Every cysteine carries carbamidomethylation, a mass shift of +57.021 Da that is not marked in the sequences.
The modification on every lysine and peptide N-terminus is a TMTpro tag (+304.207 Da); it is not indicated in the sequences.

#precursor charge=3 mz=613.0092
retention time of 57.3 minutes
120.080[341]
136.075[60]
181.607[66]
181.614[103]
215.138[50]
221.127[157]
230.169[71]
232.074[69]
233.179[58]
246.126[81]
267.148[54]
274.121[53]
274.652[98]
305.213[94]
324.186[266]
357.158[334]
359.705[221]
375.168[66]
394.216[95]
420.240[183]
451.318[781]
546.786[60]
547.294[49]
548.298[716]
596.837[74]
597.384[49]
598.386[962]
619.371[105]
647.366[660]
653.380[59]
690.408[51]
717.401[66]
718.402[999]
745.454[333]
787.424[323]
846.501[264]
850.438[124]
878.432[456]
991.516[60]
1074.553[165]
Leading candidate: DQVACLTFFK
How sure: almost certain, 99%
Runners-up: -
PTMs: only the fixed ones
Formula: C72[13C]14H135N15[15N]4O22S
Calculated mass: 1836.0101 Da
Share of listed intensity explained: 78%
Bond coverage: 9 of 9
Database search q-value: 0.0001
Species: Homo sapiens
Precursor neutral mass: 1836.006 Da
Fragment annotation: 120.080 immonium F; 215.138 internal LT; 232.074 internal AC; 246.126 internal CL-CO; 274.121 internal CL; 305.213 cleaved tag; 357.158 internal CLT-H2O; 375.168 internal CLT; 420.240 b1; 451.318 y1; 548.298 b2; 598.386 y2; 619.371 a3; 647.366 b3; 690.408 a4; 718.402 b4; 745.454 y3; 846.501 y4; 850.438 a5; 878.432 b5; 991.516 b6; 1074.553 b7-H2O

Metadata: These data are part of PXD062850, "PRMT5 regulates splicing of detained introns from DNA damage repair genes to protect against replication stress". Biological source: Homo sapiens. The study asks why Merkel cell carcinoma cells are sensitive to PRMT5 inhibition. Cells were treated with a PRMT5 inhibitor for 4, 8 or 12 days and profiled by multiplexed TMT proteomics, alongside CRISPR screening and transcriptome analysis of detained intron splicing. Conditions of this sample: material: Merkel cell carcinoma cells. Digestion was done with trypsin. Tandem mass spectra were obtained on Orbitrap Eclipse by means of HCD fragmentation.